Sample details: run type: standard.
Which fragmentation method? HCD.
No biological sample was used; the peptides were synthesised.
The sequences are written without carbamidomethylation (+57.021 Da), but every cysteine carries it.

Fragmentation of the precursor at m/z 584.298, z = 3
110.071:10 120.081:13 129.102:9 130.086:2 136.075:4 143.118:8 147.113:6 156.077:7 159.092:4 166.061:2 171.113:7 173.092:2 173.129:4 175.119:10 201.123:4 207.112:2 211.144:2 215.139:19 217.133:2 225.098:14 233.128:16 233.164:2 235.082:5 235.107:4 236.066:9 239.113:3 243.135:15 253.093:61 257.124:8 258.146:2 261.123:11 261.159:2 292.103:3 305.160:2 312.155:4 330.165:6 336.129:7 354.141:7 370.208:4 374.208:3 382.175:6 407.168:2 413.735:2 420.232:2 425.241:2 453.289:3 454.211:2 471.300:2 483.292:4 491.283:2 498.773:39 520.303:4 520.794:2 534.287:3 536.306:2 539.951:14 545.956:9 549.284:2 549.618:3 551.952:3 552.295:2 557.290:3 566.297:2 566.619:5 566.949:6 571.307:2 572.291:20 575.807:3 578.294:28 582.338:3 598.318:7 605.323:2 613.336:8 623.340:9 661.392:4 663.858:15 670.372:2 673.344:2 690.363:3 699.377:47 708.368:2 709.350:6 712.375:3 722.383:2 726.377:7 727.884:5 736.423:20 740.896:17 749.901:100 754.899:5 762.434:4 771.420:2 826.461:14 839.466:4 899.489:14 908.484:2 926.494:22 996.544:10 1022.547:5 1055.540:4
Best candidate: DHTATWGRPFFLFR (confidence 0.99)
Mods: none
Elemental formula: C84H115N23O19
Calculated mass: 1749.8740 Da
Explained intensity: 47%
Neutral mass: 1749.872 Da
Marked peaks:
imm. H: 110.07
imm. F: 120.08
imm. W: 159.09
internal-TA: 173.09
y(1): 175.12
a(2): 225.10
internal-FL-CO: 233.16
b(2)-H2O: 235.08
internal-HT: 239.11
b(2): 253.09
internal-FL: 261.16
y(2)-NH3: 305.16
b(3)-H2O: 336.13
b(3): 354.14
b(4)-H2O: 407.17
y(6)²⁺: 413.74
b(8)-H2O²⁺: 454.21
y(13)³⁺: 545.96
p-H2O³⁺: 578.29
y(4): 582.34
y(9)²⁺: 613.34
y(10)²⁺: 663.86
y(11)²⁺: 699.38
y(5)-NH3: 712.38
y(12)-H2O²⁺: 740.90
y(12)²⁺: 749.90
y(6): 826.46